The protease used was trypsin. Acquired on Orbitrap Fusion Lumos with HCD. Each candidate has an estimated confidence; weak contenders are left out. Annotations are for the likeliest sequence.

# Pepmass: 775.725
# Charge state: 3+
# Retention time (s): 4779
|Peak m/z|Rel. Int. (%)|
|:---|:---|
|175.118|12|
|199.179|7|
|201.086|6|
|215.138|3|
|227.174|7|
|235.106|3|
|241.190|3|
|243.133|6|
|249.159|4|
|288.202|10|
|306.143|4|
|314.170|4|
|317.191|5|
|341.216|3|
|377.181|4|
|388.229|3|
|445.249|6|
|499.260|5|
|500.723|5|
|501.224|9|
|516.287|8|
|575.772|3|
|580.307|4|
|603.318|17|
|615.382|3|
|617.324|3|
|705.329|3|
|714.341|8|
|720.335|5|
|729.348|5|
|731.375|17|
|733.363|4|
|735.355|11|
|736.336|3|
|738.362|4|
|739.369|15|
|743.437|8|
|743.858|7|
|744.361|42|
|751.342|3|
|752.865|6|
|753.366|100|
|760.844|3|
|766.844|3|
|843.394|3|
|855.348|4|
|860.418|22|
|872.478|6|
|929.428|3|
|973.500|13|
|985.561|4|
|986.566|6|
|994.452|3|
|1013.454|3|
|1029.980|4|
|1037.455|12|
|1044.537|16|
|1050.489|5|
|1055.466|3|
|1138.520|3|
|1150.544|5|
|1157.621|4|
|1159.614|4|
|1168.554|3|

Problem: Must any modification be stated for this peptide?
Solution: Yes, the peptide has deamidation on Q8.

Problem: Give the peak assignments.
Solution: 175.118: y1 +R, 317.191: y3 +AA, 445.249: y4 +Q, 516.287: y5 +A, 603.318: y6 +S, 731.375: y7 +Q, 860.418: y8 +E, 973.500: y9 +L, 1044.537: y10 +A, 1157.621: y11 +L, 306.143: b3 +TGF, 377.181: b4 +A, 855.348: b8, 1055.466: b10 +IS, 1168.554: b11 +L, 499.260: y5-NH3, 843.394: y8-NH3, 1037.455: b10-H2O, 1150.544: b11-H2O, 314.170: internal-ALE

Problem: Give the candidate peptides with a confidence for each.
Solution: TGFAYADQ[+0.9840]ISLLALEQSAQAAR (prob. 95%)

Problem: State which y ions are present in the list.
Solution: y1, y3, y4, y5, y6, y7, y8, y9, y10 and y11.

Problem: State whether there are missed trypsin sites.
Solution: There are none.

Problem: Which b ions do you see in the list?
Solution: b3, b4, b8, b10 and b11.